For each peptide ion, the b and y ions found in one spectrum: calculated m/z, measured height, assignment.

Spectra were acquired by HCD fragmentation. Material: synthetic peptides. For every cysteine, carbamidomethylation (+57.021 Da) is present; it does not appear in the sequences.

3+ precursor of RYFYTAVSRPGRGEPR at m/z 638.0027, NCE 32
175.119 9 y1
272.172 100 y2
320.172 1 b2
384.709 3 y7^2+
401.214 1 y3
458.236 3 y4
572.799 13 b9^2+
591.329 1 y11^2+
614.337 1 y5
621.325 2 b10^2+
641.852 1 y12^2+
649.836 2 b11^2+
723.384 2 y13^2+
727.886 5 b12^2+
756.397 16 b13^2+
768.411 7 y7
796.918 3 y14^2+
802.388 2 b6
820.918 38 b14^2+
869.445 3 b15^2+
878.450 14 y15^2+
901.457 2 b7
988.489 1 b8

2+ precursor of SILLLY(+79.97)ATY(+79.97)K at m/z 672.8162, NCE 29
147.113 64 y1
201.123 61 b2
314.207 46 b3
390.142 16 y2
427.292 24 b4
516.216 29 y7^2+
562.227 19 y4
805.257 70 y5
918.341 99 y6
1031.425 100 y7
1144.509 67 y8

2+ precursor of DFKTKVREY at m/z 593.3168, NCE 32
182.081 18 y1
263.103 4 b2
347.698 1 y5^2+
391.198 4 b3
398.222 3 y6^2+
438.259 4 b7^2+
462.269 58 y7^2+
467.225 12 y3
492.245 12 b4
502.780 11 b8^2+
535.803 76 y8^2+
566.293 24 y4
620.340 2 b5
694.388 39 y5
719.409 1 b6
795.436 100 y6
923.531 18 y7

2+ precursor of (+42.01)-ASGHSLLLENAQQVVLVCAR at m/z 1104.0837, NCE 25
175.119 9 y1
246.156 8 y2
395.167 29 b4
406.187 100 y3
482.199 29 b5
505.255 37 y4
595.283 40 b6
618.339 60 y5
708.367 75 b7
717.408 33 y6
816.476 14 y7
821.452 49 b8
907.004 1 y16^2+
944.535 16 y8
950.494 39 b9
975.533 11 y17^2+
1004.044 5 y18^2+
1047.560 20 y19^2+
1064.537 17 b10
1072.593 24 y9
1135.574 19 b11
1143.630 20 y10
1257.673 36 y11
1263.633 9 b12
1386.716 44 y12
1391.691 7 b13
1490.760 14 b14
1499.800 33 y13
1589.828 18 b15
1612.884 17 y14
1702.912 8 b16
1725.968 8 y15
1801.981 14 b17
1813.000 8 y16

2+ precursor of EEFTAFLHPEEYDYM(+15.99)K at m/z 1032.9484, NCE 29
147.113 15 y1
259.092 27 b2
294.148 28 y2
406.161 15 b3
457.212 35 y3
507.209 8 b4
572.238 9 y4
578.246 27 b5
614.253 6 y9^2+
670.795 1 y10^2+
725.314 23 b6
735.302 11 y5
744.329 6 y11^2+
779.848 6 y12^2+
804.846 3 b13^2+
830.372 7 y13^2+
838.398 15 b7
864.344 7 y6
886.378 2 b14^2+
903.906 12 y14^2+
959.896 1 b15^2+
968.427 2 y15^2+
975.457 51 b8
993.387 6 y7
1090.440 100 y8
1201.552 4 b10
1227.499 42 y9
1330.595 8 b11
1340.583 18 y10
1487.651 13 y11
1493.658 5 b12
1558.688 7 y12
1608.685 25 b13
1659.736 3 y13
1771.749 8 b14